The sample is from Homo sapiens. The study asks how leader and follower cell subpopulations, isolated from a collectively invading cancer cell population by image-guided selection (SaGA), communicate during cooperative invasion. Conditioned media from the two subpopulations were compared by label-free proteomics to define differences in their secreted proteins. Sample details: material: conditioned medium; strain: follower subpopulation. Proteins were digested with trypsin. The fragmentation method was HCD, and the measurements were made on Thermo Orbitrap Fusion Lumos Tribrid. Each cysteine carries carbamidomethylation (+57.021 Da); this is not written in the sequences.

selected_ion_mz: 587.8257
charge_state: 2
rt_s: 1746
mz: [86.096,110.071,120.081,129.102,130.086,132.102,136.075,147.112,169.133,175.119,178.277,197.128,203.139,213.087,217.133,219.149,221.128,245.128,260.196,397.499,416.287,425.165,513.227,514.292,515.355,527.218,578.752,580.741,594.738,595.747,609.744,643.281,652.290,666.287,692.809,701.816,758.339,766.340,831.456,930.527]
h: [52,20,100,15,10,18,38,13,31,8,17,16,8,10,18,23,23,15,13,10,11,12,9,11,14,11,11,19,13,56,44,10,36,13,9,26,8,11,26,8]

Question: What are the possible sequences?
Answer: FPVNSDVGVLK
Posterior probability: 0.99

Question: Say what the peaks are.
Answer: 86.10 imm(L/I); 120.08 imm(F); 129.10 y1-H2O; 130.09 y1-NH3; 147.11 y1; 217.13 a2; 245.13 b2; 260.20 y2; 416.29 y4; 513.23 internal PVNSD; 514.29 y10 2+; 515.36 y5; 831.46 y8; 930.53 y9